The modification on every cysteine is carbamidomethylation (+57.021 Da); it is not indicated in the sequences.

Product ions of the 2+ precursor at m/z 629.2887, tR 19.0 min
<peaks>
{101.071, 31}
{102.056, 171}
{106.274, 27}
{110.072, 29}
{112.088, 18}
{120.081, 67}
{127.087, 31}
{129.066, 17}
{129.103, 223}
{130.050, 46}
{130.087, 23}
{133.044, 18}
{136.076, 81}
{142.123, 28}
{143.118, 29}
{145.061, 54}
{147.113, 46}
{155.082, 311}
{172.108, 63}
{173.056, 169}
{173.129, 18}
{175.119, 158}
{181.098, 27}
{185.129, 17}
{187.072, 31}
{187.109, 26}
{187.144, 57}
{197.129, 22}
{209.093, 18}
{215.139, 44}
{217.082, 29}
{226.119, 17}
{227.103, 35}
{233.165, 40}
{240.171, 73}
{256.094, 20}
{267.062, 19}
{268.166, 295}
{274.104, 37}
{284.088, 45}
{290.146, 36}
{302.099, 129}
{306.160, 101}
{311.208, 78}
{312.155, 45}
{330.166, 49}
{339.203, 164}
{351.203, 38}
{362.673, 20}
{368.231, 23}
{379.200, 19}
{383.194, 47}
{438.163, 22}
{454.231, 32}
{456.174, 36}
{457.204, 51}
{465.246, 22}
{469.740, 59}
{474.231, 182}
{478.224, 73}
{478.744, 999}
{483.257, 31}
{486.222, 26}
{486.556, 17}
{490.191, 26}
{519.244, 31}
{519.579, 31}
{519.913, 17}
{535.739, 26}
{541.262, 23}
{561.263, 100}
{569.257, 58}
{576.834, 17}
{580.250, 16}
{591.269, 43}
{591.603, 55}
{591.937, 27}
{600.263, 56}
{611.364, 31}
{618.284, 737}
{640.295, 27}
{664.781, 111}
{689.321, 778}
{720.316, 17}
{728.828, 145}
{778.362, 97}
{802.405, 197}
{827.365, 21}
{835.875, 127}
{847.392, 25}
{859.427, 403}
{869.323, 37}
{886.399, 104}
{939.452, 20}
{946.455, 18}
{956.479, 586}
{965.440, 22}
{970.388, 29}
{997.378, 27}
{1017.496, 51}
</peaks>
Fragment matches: 101.071 [AG-CO internal] | 102.056 [imm(E)] | 112.088 [imm(R-NH3)] | 127.087 [PG-CO internal] | 129.066 [AG internal] | 145.061 [a2] | 155.082 [PG internal] | 173.056 [b2] | 175.119 [y1] | 185.129 [LA internal] | 187.072 [GE internal] | 209.093 [EP-H2O internal] | 227.103 [EP internal] | 268.166 [PGL internal] | 274.104 [a3] | 284.088 [b3-H2O] | 302.099 [b3] | 339.203 [PGLA internal] | 438.163 [b5-H2O] | 456.174 [b5] | 457.204 [y4-NH3] | 469.740 [y10-H2O(2+)] | 474.231 [y4] | 478.744 [y10(2+)] | 483.257 [PGLAGS internal] | 541.262 [a6] | 561.263 [y5] | 569.257 [b6] | 618.284 [y6] | 640.295 [b7] | 689.321 [y7] | 802.405 [y8] | 859.427 [y9] | 939.452 [y10-NH3] | 956.479 [y10]
Suggested sequence: DGEPGLAGSP[Oxidation]GER (likely, 70%); or none of these (unlikely, 30%)
Observed mass: 1256.563 Da

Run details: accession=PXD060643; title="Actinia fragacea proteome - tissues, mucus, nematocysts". The origin of the sample is Actinia fragacea. Proteins were digested with trypsin. Note that the data were acquired on Q Exactive HF with HCD fragmentation.